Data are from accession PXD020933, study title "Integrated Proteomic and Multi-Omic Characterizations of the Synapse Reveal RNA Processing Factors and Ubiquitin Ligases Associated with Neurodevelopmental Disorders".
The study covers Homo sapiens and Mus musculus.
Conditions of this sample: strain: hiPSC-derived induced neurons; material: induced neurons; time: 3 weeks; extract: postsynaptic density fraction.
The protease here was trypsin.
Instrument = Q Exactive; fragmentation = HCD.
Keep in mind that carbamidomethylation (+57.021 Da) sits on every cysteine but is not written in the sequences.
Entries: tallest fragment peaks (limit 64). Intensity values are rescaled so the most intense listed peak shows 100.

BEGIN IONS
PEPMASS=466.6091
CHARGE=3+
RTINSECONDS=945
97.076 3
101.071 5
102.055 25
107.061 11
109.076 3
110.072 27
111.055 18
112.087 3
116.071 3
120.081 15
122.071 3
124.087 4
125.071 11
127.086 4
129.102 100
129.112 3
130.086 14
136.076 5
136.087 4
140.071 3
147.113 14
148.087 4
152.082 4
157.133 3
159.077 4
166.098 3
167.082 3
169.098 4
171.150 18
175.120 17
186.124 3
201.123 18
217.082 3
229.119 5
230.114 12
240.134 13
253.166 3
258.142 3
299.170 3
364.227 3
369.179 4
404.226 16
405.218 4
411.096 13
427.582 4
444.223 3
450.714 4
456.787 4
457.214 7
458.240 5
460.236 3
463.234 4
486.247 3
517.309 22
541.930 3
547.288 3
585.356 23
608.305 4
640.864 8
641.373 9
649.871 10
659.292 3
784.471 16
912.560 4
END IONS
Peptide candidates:
1) VEKEKGPILTQR (confidence 99%)
Elemental formula: C61H108N18O19
Explained intensity: 32%
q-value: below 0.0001
Species: Homo sapiens
Observed mass: 1396.805 Da
Stretches of unproven order: K3-E4, P7-I8, T10-Q11
Marked peaks:
ion	m/z
y1	175.120
y3	404.226
y4	517.309
y6^2	364.227
y7	784.471
y8	912.560
y8^2	456.787
y10^2	585.356
y11^2	649.871
b2	229.119
y11-18^2	640.864
b5-17^2	299.170
a2	201.123
imm. Q	101.071
imm. E	102.055
imm. R-17	112.087
imm. R	129.112